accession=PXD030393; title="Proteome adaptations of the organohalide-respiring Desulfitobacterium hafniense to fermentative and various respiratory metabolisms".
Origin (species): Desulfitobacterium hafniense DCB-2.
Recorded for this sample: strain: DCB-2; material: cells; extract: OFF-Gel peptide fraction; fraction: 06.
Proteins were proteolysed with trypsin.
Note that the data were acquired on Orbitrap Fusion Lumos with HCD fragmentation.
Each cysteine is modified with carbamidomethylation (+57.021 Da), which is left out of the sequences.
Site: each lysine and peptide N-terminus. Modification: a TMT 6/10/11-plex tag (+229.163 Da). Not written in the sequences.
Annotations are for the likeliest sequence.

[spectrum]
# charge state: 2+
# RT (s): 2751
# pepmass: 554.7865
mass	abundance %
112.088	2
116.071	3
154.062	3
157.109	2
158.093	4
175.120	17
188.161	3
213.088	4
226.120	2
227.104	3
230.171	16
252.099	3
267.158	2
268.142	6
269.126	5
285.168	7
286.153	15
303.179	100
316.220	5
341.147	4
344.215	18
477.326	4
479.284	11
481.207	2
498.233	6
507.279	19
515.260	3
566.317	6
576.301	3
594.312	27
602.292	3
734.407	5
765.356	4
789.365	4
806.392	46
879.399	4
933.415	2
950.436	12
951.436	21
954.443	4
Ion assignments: y1 +R = 175.120, y2 +Q = 303.179, y4 +PD = 515.260, y5 +S = 602.292, y6 +Y = 765.356, b1 +N = 344.215, b2 +Y = 507.279, b3 +S = 594.312, b5 +PD = 806.392, y1-H2O = 157.109, y1-NH3 = 158.093, y2-H2O = 285.168, y2-NH3 = 286.153, y4-NH3 = 498.233, b3-H2O = 576.301, b5-NH3 = 789.365, a1 = 316.220, a2 = 479.284, a3 = 566.317, internal PD = 213.088, internal PDQ = 341.147, immonium R-NH3 = 112.088, cleaved tag = 230.171
Ranking: {"NYSPDQR": "99%"}
Molecular formula: C44[13C]4H74N13[15N]O16
Error: +6.6 ppm
Explained intensity: 79%
Bonds covered: 5 of 6
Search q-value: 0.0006
Taxon: Desulfitobacterium hafniense
Observed mass: 1107.558 Da